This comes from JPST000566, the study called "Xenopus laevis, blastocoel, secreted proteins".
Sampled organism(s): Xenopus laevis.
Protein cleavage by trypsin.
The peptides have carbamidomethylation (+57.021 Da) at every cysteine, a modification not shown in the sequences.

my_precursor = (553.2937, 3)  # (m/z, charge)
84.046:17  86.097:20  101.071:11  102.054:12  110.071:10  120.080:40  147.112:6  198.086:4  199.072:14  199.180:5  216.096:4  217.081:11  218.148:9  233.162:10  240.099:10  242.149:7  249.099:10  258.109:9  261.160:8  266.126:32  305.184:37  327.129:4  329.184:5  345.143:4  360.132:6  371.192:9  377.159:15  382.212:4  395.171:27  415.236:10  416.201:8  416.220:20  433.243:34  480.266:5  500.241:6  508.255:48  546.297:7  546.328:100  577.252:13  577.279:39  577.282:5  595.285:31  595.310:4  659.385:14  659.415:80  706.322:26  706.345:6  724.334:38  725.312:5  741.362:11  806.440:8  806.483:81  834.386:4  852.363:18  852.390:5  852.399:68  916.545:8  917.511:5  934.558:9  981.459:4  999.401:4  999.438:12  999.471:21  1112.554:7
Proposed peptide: HQELSEQFLLQSAK
Match probability: 99%
Molecular formula: C73H116N20O24
Bond coverage: 12 of 13
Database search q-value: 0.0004
Precursor neutral mass: 1656.859 Da
Residues whose order the peaks leave open: H1-Q2
Annotation: {"147.112": "y1", "218.148": "y2", "305.184": "y3", "433.243": "y4", "546.328": "y5", "659.415": "y6", "806.483": "y7", "934.558": "y8", "266.126": "b2", "395.171": "b3", "198.086": "b3++", "508.255": "b4", "595.285": "b5", "724.334": "b6", "852.390": "b7", "999.471": "b8", "500.241": "b8++", "1112.554": "b9", "415.236": "y4-H2O", "416.220": "y4-NH3", "916.545": "y8-H2O", "917.511": "y8-NH3", "249.099": "b2-NH3", "377.159": "b3-H2O", "577.279": "b5-H2O", "706.322": "b6-H2O", "834.386": "b7-H2O", "981.459": "b8-H2O", "480.266": "a4", "199.072": "internal SE-H2O", "216.096": "internal QS", "217.081": "internal SE", "233.162": "internal FL-CO", "240.099": "internal QE-H2O", "242.149": "internal LQ", "258.109": "internal QE", "261.160": "internal FL", "327.129": "internal SEQ-H2O", "329.184": "internal LQS", "345.143": "internal SEQ", "371.192": "internal QEL", "84.046": "imm E-H2O", "86.097": "imm L/I", "101.071": "imm Q", "102.054": "imm E", "110.071": "imm H", "120.080": "imm F"}